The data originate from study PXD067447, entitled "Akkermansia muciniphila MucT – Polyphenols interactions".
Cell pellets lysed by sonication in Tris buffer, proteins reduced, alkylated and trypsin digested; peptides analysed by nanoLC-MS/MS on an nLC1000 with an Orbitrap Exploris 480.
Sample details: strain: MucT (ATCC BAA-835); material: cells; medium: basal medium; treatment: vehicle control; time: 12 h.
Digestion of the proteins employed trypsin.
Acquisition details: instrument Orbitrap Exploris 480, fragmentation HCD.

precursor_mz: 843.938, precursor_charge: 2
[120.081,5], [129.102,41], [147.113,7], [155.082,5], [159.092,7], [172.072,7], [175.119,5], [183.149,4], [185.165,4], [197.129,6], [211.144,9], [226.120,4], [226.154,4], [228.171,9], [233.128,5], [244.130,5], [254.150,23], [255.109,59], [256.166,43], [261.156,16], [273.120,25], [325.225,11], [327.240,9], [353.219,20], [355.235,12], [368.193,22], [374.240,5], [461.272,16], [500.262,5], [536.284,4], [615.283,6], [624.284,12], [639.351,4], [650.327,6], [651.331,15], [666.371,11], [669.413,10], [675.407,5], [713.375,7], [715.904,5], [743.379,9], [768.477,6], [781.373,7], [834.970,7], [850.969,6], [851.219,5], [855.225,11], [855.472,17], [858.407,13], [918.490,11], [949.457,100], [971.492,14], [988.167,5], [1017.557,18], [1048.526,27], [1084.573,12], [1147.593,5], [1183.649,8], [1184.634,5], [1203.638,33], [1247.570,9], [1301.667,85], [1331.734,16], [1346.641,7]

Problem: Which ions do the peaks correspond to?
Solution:
147.113 y1 +K
536.284 y6
650.327 y7 +N
781.373 y8 +M
949.457 y10 +PA
1048.526 y11 +V
1147.593 y12 +V
1301.667 y14 +PG
651.331 y14++
172.072 b2 +NG
273.120 b3 +T
639.351 b7
129.102 y1-H2O
255.109 b3-H2O
368.193 b4-H2O
155.082 internal-PG
183.149 internal-LP-CO
197.129 internal-VP
211.144 internal-LP
254.150 internal-PGV
256.166 internal-GVV
353.219 internal-PGVV
120.081 imm. F

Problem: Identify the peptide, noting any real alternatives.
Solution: {"NGTLPGVVPAMNFGGGAK": "secure"}

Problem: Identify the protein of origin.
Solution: Beta-galactosidase (Amuc_1686, B2UM60), residues 228 to 245.

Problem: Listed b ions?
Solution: b2, b3 and b7.

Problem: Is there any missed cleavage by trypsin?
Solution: Zero missed sites.